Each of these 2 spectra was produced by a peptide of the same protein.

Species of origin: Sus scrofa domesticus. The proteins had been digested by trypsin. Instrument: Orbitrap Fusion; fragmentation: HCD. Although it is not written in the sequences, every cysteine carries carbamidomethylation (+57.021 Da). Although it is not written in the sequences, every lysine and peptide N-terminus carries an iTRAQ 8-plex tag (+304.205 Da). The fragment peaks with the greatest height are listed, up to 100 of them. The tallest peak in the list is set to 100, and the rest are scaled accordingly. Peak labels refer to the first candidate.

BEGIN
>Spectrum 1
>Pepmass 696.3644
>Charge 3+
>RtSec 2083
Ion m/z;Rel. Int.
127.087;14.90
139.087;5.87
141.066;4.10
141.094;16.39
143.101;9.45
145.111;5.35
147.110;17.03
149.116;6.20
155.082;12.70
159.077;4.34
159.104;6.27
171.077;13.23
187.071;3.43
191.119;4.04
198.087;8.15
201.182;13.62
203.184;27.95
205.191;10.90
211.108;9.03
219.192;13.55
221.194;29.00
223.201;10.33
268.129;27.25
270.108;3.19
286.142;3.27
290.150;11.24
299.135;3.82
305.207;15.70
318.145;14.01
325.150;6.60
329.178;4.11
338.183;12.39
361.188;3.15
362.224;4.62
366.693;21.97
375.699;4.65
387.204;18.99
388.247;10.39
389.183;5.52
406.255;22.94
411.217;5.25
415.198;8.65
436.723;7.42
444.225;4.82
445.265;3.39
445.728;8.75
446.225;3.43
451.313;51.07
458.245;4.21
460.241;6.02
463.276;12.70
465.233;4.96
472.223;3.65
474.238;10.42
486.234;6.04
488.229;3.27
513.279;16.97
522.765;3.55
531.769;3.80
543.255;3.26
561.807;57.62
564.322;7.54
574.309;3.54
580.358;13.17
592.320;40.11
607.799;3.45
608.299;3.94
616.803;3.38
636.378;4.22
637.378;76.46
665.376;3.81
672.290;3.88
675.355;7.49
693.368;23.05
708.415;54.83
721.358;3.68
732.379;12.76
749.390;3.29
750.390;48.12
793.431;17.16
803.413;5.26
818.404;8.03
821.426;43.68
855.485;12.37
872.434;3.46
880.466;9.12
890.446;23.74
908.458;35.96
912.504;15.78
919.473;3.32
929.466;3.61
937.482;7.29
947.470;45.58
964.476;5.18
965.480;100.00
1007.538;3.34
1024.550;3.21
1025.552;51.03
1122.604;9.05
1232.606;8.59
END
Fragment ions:
451.31  y1 +K
580.36  y2 +E
637.38  y3 +G
708.42  y4 +A
855.49  y5 +F
912.50  y6 +G
1025.55  y7 +P(ox)
513.28  y7++
1122.60  y8 +P
561.81  y8++
406.26  b1 +T
463.28  b2 +G
592.32  b3 +E
693.37  b4 +T
750.39  b5 +G
821.43  b6 +A
908.46  b7 +S
965.48  b8 +G
1232.61  b11 +PP(ox)G
1007.54  y7-H2O
445.27  b2-H2O
574.31  b3-H2O
675.36  b4-H2O
732.38  b5-H2O
803.41  b6-H2O
890.45  b7-H2O
947.47  b8-H2O
564.32  a3
665.38  a4
793.43  a6
880.47  a7
937.48  a8
127.09  internal-GP-CO
141.07  internal-TG-H2O
155.08  internal-GP
159.08  internal-TG
171.08  internal-P(ox)G
187.07  internal-GE
211.11  internal-PP(ox)
268.13  internal-GPP(ox)
318.15  internal-P(ox)GF
325.15  internal-GPP(ox)G
415.20  internal-PP(ox)GF
486.23  internal-PP(ox)GFA
543.26  internal-PP(ox)GFAG
Suggested sequence: TGETGASGPP(ox)GFAGEK - 90%

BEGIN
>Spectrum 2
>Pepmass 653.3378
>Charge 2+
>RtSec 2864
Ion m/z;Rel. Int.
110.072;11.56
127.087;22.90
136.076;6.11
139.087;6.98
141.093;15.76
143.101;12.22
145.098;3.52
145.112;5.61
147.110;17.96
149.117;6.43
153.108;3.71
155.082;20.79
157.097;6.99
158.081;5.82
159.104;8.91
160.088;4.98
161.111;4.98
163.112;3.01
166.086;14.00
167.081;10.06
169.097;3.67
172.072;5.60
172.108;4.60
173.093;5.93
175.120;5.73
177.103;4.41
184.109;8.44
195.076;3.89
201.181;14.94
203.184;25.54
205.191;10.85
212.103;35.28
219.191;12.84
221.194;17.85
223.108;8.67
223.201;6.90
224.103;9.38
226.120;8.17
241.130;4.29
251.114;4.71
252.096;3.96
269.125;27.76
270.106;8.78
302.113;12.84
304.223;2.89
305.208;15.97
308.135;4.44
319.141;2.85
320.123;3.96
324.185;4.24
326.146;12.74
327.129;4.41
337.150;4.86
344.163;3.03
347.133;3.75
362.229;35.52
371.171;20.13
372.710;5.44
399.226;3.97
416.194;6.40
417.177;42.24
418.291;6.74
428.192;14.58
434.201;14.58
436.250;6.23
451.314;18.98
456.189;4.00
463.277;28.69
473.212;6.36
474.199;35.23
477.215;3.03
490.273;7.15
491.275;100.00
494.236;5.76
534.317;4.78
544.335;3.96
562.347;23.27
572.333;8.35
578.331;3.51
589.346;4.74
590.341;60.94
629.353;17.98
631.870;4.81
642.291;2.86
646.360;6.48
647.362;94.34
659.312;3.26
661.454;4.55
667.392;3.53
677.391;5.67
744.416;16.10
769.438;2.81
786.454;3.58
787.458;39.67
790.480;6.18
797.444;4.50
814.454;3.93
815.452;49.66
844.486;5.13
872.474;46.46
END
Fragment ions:
166.09  y1 +F
223.11  y2 +G
337.15  y3 +N
434.20  y4 +P
659.31  y7 +PAG
362.23  b1 +G
491.28  b2 +E
590.34  b3 +V
647.36  b4 +G
744.42  b5 +P
815.45  b6 +A
872.47  b7 +G
319.14  y3-H2O
320.12  y3-NH3
416.19  y4-H2O
417.18  y4-NH3
474.20  y5-NH3
642.29  y7-NH3
572.33  b3-H2O
629.35  b4-H2O
797.44  b6-H2O
463.28  a2
562.35  a3
787.46  a6
127.09  internal-GP-CO
155.08  internal-GP
157.10  internal-VG
169.10  internal-PA
172.07  internal-NG
184.11  internal-PN-CO
212.10  internal-PN
226.12  internal-GPA
269.13  internal-GPN
326.15  internal-GPNG
494.24  internal-PAGPNG
Suggested sequence: GEVGPAGPNGF - 99%

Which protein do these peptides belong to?
Alpha2 chain of type I collagen (COL1A2, A0A1S7J1Y9).

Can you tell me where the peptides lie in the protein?
GEVGPAGPNGF (715-725), TGETGASGPPGFAGEK (831-846).

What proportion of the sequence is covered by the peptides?
Sequence coverage: 27/1366 residues, 2%.